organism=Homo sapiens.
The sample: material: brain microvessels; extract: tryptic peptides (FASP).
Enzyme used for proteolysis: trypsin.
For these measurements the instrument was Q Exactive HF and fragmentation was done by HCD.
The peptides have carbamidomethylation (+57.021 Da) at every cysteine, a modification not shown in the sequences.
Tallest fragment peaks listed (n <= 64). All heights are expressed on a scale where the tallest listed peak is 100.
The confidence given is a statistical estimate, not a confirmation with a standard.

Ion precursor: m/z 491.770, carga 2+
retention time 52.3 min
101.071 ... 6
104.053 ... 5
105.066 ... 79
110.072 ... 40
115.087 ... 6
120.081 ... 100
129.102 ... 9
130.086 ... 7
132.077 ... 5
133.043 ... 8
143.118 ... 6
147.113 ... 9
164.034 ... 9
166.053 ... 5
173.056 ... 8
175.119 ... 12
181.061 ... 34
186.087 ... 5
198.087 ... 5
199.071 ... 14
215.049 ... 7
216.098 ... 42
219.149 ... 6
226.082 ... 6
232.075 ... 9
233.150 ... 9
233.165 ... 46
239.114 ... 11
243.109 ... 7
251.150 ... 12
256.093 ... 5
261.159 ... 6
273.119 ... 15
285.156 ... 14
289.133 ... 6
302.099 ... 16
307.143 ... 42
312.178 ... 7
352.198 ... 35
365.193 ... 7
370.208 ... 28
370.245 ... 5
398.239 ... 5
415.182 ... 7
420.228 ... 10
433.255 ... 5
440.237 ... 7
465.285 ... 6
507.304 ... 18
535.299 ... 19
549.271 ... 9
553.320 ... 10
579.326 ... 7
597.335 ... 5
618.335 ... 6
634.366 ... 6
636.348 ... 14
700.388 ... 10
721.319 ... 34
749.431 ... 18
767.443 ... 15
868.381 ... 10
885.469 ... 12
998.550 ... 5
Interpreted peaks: b2 216.098, immonium H 110.072, y3-H2O 352.198, y3 370.208, y7-H2O 749.431, y7 767.443, b3 273.119, internal GLN 285.156, b2-NH3 199.071, y2 233.150, internal NLH 365.193, y5-H2O 579.326, immonium Q 101.071, y4-H2O 465.285, b3-NH3 256.093, y5 597.335, b2-H2O 198.087, internal GLNL 398.239
Match: SQGLNLHTL
Assignment confidence: secure
Mods: none
Explained intensity: 29%
Neutral mass: 981.525 Da